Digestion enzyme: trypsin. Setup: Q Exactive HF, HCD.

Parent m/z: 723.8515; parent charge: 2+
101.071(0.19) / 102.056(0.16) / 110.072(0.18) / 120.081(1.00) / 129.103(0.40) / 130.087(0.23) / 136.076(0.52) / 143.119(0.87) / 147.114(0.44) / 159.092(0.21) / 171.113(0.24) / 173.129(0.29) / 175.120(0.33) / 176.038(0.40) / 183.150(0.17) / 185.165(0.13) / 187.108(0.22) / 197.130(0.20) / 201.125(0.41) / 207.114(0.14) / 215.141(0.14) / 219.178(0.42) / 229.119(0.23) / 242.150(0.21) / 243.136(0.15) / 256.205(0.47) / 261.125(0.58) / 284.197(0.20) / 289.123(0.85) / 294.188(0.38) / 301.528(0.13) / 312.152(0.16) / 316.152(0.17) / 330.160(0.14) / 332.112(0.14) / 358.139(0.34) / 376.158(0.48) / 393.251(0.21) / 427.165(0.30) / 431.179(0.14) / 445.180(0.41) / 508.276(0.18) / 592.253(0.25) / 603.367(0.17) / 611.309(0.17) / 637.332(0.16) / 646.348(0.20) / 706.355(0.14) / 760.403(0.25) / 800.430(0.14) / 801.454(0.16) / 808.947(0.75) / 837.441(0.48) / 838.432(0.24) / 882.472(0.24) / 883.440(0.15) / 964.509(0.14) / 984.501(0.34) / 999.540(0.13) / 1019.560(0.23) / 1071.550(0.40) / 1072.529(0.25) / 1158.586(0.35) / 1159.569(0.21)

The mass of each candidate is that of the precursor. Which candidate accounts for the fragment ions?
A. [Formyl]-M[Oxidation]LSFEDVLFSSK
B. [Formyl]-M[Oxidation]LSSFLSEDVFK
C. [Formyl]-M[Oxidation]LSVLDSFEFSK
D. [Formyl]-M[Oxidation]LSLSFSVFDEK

Which one? B, [Formyl]-M[Oxidation]LSSFLSEDVFK. The number of matched b and y ions is 6 for A, 10 for B, 6 for C and 6 for D.

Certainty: high, 90%
Peak annotations: 147.114 y1; 294.188 y2; 393.251 y3; 508.276 y4; 637.332 y5; 837.441 y7; 984.501 y8; 1071.550 y9; 1158.586 y10; 176.038 b1; 289.123 b2; 376.158 b3; 129.103 y1-18; 130.087 y1-17; 706.355 y6-18; 358.139 b3-18; 445.180 b4-18; 592.253 b5-18; 261.125 a2; 332.112 SED internal; 431.179 SEDV internal; 102.056 imm E; 120.081 imm F